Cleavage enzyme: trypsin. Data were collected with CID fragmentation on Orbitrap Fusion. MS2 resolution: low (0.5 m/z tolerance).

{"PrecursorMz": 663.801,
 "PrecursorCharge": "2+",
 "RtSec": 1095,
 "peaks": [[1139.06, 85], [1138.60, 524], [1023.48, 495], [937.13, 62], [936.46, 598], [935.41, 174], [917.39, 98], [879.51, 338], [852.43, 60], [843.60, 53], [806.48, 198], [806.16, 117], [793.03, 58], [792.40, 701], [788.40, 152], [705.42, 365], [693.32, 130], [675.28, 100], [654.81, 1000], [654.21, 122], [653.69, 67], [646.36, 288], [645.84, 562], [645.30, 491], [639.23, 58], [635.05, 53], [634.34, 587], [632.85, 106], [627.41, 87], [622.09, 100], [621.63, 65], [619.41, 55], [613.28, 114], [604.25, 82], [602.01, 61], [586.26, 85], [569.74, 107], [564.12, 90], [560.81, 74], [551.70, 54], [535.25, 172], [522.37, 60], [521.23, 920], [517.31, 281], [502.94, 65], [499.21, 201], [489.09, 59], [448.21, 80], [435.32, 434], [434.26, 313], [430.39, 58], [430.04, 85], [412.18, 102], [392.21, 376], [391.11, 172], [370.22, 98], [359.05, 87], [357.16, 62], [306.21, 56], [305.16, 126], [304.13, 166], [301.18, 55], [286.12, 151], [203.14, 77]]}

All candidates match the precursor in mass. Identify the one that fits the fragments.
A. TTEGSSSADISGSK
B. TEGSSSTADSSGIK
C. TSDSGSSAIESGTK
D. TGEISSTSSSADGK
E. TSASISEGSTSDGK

C. Matched b and y ion counts: 2 for A, 1 for B, 20 for C, 3 for D and 5 for E.

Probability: 99%
Identified fragments:
m/z 654.81: precursor-18^2+
m/z 521.23: y5
m/z 792.40: y8
m/z 936.46: y10
m/z 634.34: y6
m/z 1138.60: y12
m/z 1023.48: y11
m/z 392.21: y4
m/z 705.42: y7
m/z 879.51: y9
m/z 517.31: b6-18
m/z 806.48: b9
m/z 935.41: b10
m/z 391.11: b4
m/z 535.25: b6
m/z 304.13: b3
m/z 788.40: b9-18
m/z 286.12: b3-18
m/z 693.32: b8
m/z 305.16: y3
m/z 613.28: y13^2+
m/z 569.74: y12^2+
m/z 675.28: b8-18
m/z 917.39: b10-18
m/z 604.25: b7-18
m/z 448.21: b5
m/z 560.81: y12-18^2+
m/z 522.37: y5 isotope